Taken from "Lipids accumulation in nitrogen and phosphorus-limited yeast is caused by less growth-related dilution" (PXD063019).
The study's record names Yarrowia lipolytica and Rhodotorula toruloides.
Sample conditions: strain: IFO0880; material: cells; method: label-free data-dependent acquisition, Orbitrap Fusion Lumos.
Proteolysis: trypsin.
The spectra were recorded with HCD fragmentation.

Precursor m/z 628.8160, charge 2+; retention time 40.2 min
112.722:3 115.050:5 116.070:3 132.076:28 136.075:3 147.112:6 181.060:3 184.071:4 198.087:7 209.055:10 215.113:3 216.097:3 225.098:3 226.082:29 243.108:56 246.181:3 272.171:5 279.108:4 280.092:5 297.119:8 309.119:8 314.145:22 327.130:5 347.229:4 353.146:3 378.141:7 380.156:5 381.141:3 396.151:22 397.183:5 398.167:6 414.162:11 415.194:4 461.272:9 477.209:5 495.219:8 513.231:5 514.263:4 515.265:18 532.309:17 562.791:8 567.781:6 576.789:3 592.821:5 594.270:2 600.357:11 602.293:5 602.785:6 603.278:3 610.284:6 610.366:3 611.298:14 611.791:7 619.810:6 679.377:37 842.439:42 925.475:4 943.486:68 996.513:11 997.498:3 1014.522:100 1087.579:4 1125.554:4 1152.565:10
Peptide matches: {"NQATYFANTVK": 0.99}
Elemental formula: C56H85N15O18
Monoisotopic mass: 1255.6197 Da
Precursor error: -1.8 ppm
Precursor neutral mass: 1255.617 Da
Order not shown by the fragments: N1-Q2
Peak annotations: 1014.522 y9, 943.486 y8, 243.108 b2, 842.439 y7, 679.377 y6, 226.082 b2-NH3, 314.145 b3, 532.309 y5, 996.513 y9-H2O, 461.272 y4, 297.119 b3-NH3, 562.791 y10-H2O++, 198.087 internal NT-H2O, 147.112 y1, 398.167 b4-NH3, 619.810 precursor-H2O++, 397.183 b4-H2O, 347.229 y3, 415.194 b4, 1125.554 y10-NH3, 925.475 y8-H2O, 136.075 immonium Y, 997.498 y9-NH3, 246.181 y2, 225.098 b2-H2O, 215.113 a2, 216.097 internal NT